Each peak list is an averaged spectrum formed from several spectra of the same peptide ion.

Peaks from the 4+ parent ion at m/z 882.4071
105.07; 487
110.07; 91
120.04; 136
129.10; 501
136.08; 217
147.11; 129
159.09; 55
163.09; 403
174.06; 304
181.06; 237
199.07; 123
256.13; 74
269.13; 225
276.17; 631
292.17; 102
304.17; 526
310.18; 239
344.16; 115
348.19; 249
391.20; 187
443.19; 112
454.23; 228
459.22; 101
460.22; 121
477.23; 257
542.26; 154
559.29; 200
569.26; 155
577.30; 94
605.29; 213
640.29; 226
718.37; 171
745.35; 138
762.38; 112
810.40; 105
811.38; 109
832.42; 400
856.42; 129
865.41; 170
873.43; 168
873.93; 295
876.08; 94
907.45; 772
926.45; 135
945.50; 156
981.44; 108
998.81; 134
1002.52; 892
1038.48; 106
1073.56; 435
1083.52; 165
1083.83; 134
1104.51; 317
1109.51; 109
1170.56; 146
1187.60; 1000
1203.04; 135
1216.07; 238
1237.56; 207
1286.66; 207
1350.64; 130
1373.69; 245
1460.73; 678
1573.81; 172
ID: SQGNM[Oxidation]AVTYKPLSDSEWHELGASDPGLASGDYK 0.90
Mods: oxidation on M5
Chemical formula: C152H228N40O55S
Theoretical neutral mass: 3525.5994 Da
Share of listed intensity explained: 26%
Residues whose order the peaks leave open: S1-Q2, G3-K10, P11-E19, G21-A22, S23-D24, G26-L27, S29-D31
Fragment annotation:
| m/z | ion |
|---|---|
| 110.07 | imm H |
| 129.10 | y1-H2O |
| 136.08 | imm Y |
| 147.11 | y1 |
| 159.09 | imm W |
| 199.07 | b2-NH3 |
| 292.17 | y2-H2O |
| 310.18 | y2 |
| 454.23 | y9++ |
| 569.26 | y5 |
| 640.29 | y6 |
| 810.40 | y8 |
| 907.45 | y9 |
| 1104.51 | y31+++ |
| 1109.51 | y11 |
| 1216.07 | y23++ |
| 1237.56 | y13 |
| 1350.64 | y14 |

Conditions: The analysed material came from Escherichia coli. Method used for fragmentation: HCD.